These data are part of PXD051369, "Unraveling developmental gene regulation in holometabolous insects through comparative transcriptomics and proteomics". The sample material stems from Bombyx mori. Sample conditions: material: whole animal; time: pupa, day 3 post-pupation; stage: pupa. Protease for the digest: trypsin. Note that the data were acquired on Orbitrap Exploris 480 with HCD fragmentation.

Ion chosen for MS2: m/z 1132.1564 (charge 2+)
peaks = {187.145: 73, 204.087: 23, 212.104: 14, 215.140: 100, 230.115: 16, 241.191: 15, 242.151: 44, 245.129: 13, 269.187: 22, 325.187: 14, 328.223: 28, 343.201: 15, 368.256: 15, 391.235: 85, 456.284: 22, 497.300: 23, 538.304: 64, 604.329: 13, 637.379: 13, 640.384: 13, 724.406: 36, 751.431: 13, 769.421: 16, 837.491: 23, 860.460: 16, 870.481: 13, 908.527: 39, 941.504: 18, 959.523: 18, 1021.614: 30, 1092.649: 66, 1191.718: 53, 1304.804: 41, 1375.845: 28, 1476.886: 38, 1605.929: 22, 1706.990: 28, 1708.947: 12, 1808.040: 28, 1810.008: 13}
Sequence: TLLQTTETALVAIALSVFPFK (very strong)
Modified residues: none | Molecular formula: C107H175N23O30 | Mass error: +4.7 ppm | Bonds covered: 17 of 20 | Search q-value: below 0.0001 | Precursor neutral mass: 2262.298 Da
Peak assignments: a2 187.145 | QT-H2O internal 212.104 | b2 215.140 | QT internal 230.115 | LQ internal 242.151 | FP internal 245.129 | LQT-H2O internal 325.187 | b3 328.223 | LQT internal 343.201 | y3 391.235 | b4 456.284 | y4 538.304 | y5 637.379 | y6 724.406 | y7 837.491 | y8 908.527 | b9-H2O 941.504 | y9 1021.614 | y10 1092.649 | y11 1191.718 | y12 1304.804 | y13 1375.845 | y14 1476.886 | y15 1605.929 | y16 1706.990 | y17 1808.040